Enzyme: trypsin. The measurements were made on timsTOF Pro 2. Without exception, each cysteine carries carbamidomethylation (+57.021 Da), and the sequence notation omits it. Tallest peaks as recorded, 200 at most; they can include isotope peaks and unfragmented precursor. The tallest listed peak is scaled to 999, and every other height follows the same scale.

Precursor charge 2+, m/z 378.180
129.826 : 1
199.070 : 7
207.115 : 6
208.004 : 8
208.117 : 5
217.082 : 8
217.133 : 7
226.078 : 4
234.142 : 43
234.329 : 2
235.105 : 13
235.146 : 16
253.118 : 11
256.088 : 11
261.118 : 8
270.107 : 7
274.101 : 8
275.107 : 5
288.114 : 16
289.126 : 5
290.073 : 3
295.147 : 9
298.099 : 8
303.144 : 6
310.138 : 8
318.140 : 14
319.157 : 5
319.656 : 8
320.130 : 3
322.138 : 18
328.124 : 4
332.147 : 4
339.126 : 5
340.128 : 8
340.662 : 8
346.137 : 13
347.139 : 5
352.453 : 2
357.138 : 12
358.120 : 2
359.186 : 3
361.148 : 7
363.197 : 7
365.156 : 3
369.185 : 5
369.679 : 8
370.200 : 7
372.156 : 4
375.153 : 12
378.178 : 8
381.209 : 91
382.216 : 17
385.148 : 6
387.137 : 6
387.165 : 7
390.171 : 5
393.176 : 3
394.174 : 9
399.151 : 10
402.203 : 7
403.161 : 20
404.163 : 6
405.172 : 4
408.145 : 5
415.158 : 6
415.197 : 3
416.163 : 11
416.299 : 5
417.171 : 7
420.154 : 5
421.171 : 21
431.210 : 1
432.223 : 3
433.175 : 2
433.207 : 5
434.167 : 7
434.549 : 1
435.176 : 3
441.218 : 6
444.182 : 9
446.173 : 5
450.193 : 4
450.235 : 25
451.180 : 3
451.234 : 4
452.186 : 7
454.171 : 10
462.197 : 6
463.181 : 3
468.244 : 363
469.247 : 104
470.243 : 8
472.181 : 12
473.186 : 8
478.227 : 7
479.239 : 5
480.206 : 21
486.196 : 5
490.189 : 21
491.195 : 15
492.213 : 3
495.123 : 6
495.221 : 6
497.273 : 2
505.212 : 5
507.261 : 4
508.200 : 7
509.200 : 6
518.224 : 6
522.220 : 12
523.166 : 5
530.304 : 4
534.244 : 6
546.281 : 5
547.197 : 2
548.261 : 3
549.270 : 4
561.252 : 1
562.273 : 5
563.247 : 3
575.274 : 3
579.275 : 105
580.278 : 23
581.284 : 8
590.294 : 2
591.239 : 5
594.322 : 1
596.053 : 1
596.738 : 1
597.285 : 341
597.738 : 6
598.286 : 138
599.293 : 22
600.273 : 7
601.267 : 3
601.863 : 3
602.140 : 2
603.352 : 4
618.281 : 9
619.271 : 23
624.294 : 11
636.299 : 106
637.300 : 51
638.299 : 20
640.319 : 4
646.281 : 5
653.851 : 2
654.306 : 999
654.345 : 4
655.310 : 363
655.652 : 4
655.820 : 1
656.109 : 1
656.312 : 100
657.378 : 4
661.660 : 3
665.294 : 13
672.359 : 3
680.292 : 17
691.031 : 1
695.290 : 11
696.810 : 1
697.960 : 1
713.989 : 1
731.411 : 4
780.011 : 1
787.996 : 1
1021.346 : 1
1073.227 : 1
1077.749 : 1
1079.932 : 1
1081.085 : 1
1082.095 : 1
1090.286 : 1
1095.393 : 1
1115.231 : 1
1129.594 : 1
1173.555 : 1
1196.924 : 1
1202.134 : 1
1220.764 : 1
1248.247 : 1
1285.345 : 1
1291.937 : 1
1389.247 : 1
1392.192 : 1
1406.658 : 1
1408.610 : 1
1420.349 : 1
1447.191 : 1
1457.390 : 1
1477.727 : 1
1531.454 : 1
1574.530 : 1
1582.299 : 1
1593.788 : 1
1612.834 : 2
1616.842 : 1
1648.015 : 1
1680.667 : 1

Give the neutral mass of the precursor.
754.345 Da; that is (m/z − 1.00728) times 2.

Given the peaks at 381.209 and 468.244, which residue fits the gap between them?
The gap equals 87.035 and corresponds to serine (S), which has a residue mass of 87.032.

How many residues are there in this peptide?
Peptide length = 7 residues.

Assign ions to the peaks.
* 234.142 = y2 +SK
* 381.209 = y3 +F
* 468.244 = y4 +S
* 597.285 = y5 +E
* 654.306 = y6 +G
* 288.114 = b3 +TGE
* 375.153 = b4 +S
* 522.220 = b5 +F
* 363.197 = y3-18
* 450.235 = y4-18
* 579.275 = y5-18
* 636.299 = y6-18
* 270.107 = b3-18
* 357.138 = b4-18
* 591.239 = b6-18
* 378.178 = precursor^2+
* 199.070 = internal-ES-18
* 217.082 = internal-ES
* 235.105 = internal-SF
* 274.101 = internal-GES
* 322.138 = internal-SFS
* 421.171 = internal-GESF
* 451.180 = internal-ESFS
* 235.146 = y2 isotope
* 382.216 = y3 isotope
* 451.234 = y4-18 isotope
* 469.247 = y4 isotope
* 580.278 = y5-18 isotope
* 581.284 = y5-18 2nd isotope
* 598.286 = y5 isotope
* 599.293 = y5 2nd isotope
* 637.300 = y6-18 isotope
* 638.299 = y6-18 2nd isotope
* 655.310 = y6 isotope

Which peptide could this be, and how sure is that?
  TGESFSK: 99%

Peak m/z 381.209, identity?
m/z 381.209 is y3: the last 3 residues (FSK), charge 1+.